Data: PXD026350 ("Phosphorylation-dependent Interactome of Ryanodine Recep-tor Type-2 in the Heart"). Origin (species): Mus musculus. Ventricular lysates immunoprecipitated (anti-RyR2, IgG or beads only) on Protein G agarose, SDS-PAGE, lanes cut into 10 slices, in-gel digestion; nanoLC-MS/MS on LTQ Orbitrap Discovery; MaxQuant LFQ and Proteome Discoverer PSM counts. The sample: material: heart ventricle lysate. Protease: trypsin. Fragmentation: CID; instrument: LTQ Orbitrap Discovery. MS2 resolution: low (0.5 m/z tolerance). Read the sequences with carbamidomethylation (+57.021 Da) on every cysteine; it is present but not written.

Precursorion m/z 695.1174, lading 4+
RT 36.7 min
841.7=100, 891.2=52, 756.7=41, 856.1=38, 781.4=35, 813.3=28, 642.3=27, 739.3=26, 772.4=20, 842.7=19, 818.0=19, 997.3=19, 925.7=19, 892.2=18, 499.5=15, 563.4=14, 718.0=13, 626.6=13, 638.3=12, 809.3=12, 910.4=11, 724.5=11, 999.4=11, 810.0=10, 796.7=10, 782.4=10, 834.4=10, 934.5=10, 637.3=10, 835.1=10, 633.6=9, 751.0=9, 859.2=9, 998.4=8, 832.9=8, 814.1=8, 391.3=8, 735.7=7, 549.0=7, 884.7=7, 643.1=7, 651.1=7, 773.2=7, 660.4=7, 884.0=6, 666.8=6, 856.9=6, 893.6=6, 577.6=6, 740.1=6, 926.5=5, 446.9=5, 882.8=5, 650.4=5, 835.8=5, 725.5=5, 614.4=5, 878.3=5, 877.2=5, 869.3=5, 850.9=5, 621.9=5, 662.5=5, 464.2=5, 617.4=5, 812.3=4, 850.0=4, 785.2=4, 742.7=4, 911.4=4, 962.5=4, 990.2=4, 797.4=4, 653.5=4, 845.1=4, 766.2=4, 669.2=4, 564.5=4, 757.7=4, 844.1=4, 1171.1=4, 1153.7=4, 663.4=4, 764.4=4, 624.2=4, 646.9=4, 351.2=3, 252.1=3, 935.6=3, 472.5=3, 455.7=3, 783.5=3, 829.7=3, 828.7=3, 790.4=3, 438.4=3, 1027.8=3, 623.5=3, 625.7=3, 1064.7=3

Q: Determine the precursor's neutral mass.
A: With 1.00728 as the proton mass, (m/z − 1.00728) × 4 = 2776.440 Da.

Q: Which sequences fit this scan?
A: LVNHVSSM[Oxidation]RPNIFLGVSEGSAQYKK (high)

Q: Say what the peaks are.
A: 841.7 b15++; 891.2 b16++; 756.7 b13++; 856.1 y23+++; 781.4 y7; 813.3 b14++; 739.3 y20+++; 772.4 y21+++; 818.0 y22+++; 997.3 y9; 925.7 b17-H2O++; 499.5 y9++; 563.4 b5; 910.4 y8; 724.5 y6; 999.4 b18++; 782.4 y7 isotope; 934.5 b17++; 637.3 y5; 835.1 b23+++; 633.6 y12++; 998.4 y9 isotope; 650.4 b6; 725.5 y6 isotope; 464.2 b4; 911.4 y8 isotope; 564.5 b5 isotope

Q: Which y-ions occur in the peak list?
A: y5, y6, y7, y8, y9, y12, y20, y21, y22 and y23.

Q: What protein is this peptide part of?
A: Ryanodine receptor 2 (Ryr2, E9Q401), residues 648 to 672.

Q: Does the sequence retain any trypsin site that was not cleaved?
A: 1, on the C-terminal side of K24.